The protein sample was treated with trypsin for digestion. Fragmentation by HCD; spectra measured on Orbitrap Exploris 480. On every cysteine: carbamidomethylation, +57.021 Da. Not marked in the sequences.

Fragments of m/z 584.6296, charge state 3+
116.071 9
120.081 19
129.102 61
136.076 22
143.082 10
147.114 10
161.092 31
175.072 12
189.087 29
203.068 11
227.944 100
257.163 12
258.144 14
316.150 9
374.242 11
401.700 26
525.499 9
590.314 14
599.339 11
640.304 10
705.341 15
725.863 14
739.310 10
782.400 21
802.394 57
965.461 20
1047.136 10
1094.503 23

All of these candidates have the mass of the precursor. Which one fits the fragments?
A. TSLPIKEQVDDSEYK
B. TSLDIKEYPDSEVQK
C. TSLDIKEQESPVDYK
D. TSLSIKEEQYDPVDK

Option: B; peptide: TSLDIKEYPDSEVQK.

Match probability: 99%
Peak assignments: y1 (147.11), y3 (374.24), y5 (590.31), y6 (705.34), y7 (802.39), y7 2+ (401.70), y8 (965.46), y9 (1094.50), y12 2+ (725.86), y13 2+ (782.40), b2 (189.09), y1-H2O (129.10), y2-H2O (257.16), y2-NH3 (258.14), a2 (161.09), DS-CO internal (175.07), DS internal (203.07), SLD internal (316.15), imm(Y) (136.08)